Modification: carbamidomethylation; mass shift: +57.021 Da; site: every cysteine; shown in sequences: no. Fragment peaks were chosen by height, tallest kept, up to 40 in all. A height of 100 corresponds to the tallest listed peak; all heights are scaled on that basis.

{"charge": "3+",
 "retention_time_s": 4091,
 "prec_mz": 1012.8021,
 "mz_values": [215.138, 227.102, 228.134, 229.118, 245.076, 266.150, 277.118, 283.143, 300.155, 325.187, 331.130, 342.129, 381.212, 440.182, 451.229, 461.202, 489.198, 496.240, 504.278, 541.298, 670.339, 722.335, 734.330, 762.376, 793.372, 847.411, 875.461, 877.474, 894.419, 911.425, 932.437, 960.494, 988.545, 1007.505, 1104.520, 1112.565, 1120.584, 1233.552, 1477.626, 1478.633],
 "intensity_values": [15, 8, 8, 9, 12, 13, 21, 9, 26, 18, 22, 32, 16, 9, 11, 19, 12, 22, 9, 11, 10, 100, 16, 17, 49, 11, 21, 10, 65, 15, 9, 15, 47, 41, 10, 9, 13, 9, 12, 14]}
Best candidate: ALDLGAEDFTAEDEYFEIITAPEDFSK
Reliability: very strong, 99%
Modified residues: none | Elemental formula: C137H198N28O50 | Calculated mass: 3035.3812 Da | Explained intensity: 66% | Bond coverage: 14 of 26 | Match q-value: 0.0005 | Source protein: Probable transcriptional regulatory protein Cthe_2075 (Cthe_2075, A3DH53) | Location: 157-183 | Observed mass: 3035.384 Da | Stretches of unproven order: A1-D3, L4-A6, D8-F9, T10-A11, D13-E14, Y15-E17, P22-E23, F25-K27
Explained peaks: internal IT = 215.138; internal PE = 227.102; internal LD = 229.118; internal ED = 245.076; internal FE = 277.118; b3 = 300.155; internal PED = 342.129; y3 = 381.212; internal EYF = 440.182; internal PEDF = 489.198; y4 = 496.240; b6 = 541.298; b7 = 670.339; y6 = 722.335; y7 = 793.372; y8 = 894.419; b9 = 932.437; y9 = 1007.505; b11 = 1104.520; y10 = 1120.584; b12 = 1233.552; b14 = 1477.626; b14 13C = 1478.633

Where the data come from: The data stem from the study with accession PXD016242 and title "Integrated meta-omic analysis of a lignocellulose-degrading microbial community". Conditions of this sample: organism: SEM1b microbial consortium (Ruminiclostridium thermocellum, Coprothermobacter proteolyticus, Methanothermobacter thermautotrophicus and others); material: cells from culture; medium: spruce cellulose medium; time: 13 h. The proteins had been digested by trypsin. Fragmentation was carried out by HCD, with Q Exactive as the instrument.